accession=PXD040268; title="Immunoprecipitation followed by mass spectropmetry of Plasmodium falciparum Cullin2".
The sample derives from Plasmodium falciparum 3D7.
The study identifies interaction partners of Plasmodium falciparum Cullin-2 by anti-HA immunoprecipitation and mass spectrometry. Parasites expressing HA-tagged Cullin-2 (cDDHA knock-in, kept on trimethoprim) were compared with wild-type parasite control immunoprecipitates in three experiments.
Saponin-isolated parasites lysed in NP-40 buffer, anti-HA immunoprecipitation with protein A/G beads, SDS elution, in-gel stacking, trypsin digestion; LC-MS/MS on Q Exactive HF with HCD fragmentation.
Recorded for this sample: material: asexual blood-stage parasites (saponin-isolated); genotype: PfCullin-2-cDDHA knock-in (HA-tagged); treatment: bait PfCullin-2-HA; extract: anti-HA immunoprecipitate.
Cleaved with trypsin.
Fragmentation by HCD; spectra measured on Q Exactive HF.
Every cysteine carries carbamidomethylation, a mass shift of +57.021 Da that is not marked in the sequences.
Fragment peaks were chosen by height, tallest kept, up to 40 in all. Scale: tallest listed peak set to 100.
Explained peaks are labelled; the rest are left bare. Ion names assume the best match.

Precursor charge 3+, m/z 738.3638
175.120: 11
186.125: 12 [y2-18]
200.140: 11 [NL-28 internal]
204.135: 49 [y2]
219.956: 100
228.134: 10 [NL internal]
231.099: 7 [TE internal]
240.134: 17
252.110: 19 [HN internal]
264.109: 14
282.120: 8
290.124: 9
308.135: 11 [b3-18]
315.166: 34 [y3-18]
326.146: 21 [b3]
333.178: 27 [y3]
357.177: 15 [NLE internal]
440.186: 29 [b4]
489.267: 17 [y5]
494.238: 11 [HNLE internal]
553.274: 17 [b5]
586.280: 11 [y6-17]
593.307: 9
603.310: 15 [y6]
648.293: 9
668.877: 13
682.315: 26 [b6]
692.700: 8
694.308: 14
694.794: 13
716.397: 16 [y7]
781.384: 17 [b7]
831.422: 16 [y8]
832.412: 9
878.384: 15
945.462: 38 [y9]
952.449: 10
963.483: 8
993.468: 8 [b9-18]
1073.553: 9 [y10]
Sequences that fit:
1) STHNLEVTEEKNDLNGVEGK | 99%
Modified residues: none; Molecular formula: C91H149N27O37; Calculated mass: 2212.0608 Da; Error: +4.0 ppm; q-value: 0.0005; From protein: RNA-binding protein, putative (PF3D7_1330800, Q8IE18); Measured neutral mass: 2212.070 Da